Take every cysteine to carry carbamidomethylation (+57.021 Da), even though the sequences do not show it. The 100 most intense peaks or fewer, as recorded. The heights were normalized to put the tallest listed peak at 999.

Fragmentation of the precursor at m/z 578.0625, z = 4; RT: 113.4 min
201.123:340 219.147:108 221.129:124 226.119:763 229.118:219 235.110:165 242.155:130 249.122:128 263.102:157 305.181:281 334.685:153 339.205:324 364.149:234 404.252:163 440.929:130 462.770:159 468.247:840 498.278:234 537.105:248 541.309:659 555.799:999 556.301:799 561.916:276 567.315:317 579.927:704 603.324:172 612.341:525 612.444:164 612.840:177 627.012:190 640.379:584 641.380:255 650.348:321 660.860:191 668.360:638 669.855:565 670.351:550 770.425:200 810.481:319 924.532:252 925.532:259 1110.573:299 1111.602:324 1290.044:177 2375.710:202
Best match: GVPQIEVTFDIDANGIVHVSAK 90%
Mods: none; Chemical formula: C103H165N27O33; Precursor mass error: +6.3 ppm; Cleavages seen: 10 of 21; From protein: Stress-70 protein, mitochondrial (HSPA9, P38646); Position in protein: 514-535; Observed mass: 2308.221 Da; Residues the ladder does not order: G1-F9, G15-I16, S20-K22
Matched peaks:
555.799,y11 2+
468.247,PQIE internal
556.301,y11 2+ isotope
226.119,PQ internal
541.309,y5
668.360,PQIEVT internal
640.379,y6
669.855,y13 2+
670.351,y13 2+ isotope
612.341,y12 2+
201.123,y2-NH3
339.205,PQI internal
810.481,y8
567.315,PQIEV internal
1110.573,y11
305.181,y3
925.532,y9 isotope
641.380,y6 isotope
924.532,y9
498.278,y10 2+
364.149,TFD internal
229.118,EV internal
660.860,y13-H2O 2+
612.840,y12 2+ isotope
603.324,y12-H2O 2+
235.110,FD-CO internal
404.252,y4
462.770,y9 2+
263.102,FD internal
249.122,TF internal
221.129,TF-CO internal

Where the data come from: Taxon: Homo sapiens. The study compares two commercial phosphotyrosine antibodies (P-Tyr-1000 and 4G10) for enriching tyrosine-phosphorylated peptides in label-free phosphoproteomics. The workflow was then applied to U87 glioma cells with or without the constitutively active EGFRvIII mutation, each treated with or without the tyrosine kinase inhibitor erlotinib. Recorded for this sample: extract: phosphotyrosine immunoprecipitation. Peptides were generated by digestion with trypsin. Which fragmentation method? HCD.